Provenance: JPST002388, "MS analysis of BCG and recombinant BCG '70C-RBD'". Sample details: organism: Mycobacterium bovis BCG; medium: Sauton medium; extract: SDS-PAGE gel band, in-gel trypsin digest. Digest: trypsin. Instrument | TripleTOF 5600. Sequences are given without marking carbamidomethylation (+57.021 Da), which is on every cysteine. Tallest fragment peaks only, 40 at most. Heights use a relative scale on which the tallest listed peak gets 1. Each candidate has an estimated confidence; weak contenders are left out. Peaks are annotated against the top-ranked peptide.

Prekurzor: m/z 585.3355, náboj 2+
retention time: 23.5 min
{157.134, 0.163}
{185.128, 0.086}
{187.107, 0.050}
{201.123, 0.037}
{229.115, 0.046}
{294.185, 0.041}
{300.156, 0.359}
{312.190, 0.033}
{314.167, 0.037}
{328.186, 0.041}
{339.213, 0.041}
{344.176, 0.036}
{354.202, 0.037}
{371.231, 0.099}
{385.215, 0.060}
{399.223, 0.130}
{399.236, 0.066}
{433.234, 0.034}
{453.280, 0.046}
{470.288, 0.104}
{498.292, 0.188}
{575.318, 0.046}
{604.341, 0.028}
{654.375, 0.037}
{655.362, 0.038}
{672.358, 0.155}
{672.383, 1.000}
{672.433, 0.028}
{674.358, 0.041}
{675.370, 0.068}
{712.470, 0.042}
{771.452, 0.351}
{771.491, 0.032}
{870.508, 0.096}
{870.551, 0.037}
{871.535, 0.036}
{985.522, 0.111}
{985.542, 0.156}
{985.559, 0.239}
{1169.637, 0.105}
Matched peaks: 672.383: y5 | 771.452: y6 +V | 870.508: y7 +V | 985.542: y8 +D | 185.128: b2 +AL | 300.156: b3 +D | 399.223: b4 +V | 498.292: b5 +V | 344.176: y2-NH3 | 654.375: y5-H2O | 655.362: y5-NH3 | 328.186: y5-NH3++ | 157.134: a2 | 371.231: a4 | 312.190: int. PTL
Match: ALDVVPTLWR (0.90)
Calculated mass: 1168.6604 Da | Explained intensity: 64% | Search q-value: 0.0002 | Observed mass: 1168.656 Da